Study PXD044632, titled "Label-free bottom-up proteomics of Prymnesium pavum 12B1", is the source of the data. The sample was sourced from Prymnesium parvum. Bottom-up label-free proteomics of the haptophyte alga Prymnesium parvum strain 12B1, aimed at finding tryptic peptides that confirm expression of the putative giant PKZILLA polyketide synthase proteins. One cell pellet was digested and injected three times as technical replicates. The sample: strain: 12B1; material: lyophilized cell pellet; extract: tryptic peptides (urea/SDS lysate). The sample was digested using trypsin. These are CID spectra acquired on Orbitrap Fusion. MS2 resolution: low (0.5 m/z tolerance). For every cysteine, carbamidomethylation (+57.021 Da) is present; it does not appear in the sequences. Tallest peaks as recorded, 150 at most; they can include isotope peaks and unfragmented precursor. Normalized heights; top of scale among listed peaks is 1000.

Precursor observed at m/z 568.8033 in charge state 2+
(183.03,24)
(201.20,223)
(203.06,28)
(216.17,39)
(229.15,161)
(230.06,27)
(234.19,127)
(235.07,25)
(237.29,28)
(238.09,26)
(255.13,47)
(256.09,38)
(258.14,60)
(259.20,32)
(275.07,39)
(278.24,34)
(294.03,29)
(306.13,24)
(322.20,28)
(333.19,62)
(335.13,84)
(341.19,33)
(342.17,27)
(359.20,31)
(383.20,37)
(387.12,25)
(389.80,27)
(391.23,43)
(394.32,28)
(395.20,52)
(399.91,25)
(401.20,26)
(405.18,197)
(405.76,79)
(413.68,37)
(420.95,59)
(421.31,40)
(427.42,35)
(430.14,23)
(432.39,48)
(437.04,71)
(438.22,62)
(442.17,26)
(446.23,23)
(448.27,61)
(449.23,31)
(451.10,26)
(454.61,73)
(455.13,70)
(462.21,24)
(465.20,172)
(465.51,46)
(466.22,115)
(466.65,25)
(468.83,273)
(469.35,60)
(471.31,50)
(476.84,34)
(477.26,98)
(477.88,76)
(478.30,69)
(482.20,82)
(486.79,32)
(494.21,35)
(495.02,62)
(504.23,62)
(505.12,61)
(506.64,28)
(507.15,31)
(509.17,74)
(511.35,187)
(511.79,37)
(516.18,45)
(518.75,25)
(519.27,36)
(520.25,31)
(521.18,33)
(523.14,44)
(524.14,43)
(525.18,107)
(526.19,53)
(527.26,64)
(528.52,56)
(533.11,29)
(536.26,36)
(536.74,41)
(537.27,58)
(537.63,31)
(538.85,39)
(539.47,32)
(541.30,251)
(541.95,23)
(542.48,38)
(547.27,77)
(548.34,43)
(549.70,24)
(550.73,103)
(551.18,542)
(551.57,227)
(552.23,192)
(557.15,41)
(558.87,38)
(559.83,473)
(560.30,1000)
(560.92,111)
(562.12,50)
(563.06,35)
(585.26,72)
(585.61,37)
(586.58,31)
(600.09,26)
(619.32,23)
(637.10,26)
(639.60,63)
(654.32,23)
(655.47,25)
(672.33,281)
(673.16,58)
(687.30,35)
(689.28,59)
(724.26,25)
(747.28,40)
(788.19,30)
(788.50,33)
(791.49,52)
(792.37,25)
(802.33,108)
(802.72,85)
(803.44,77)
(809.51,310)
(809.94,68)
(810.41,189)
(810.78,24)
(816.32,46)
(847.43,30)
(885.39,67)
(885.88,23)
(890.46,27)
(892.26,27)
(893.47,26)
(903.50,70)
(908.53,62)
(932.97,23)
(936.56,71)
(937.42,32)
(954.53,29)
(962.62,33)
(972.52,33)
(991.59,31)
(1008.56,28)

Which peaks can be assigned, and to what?
parent-18^2+ 559.83, y7 809.51, y6 672.33, a2 201.20, y7^2+ 405.18, y9^2+ 511.35, b4 465.20, b2 229.15, y2 234.19, b7 802.33, y3 335.13, y5 585.26, b8 903.50, y4 448.27, b6 689.28, y6 iso1 673.16

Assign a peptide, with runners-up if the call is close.
DLVHSHITSK (prob. 99%)

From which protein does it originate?
Transglutaminase-like domain-containing protein (AB1Y20_016598, A0AB34IC40), residues 467 to 476.

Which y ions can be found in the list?
y2, y3, y4, y5, y6, y7 and y9.

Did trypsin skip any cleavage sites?
None were missed.

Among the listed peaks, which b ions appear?
b2, b4, b6, b7 and b8.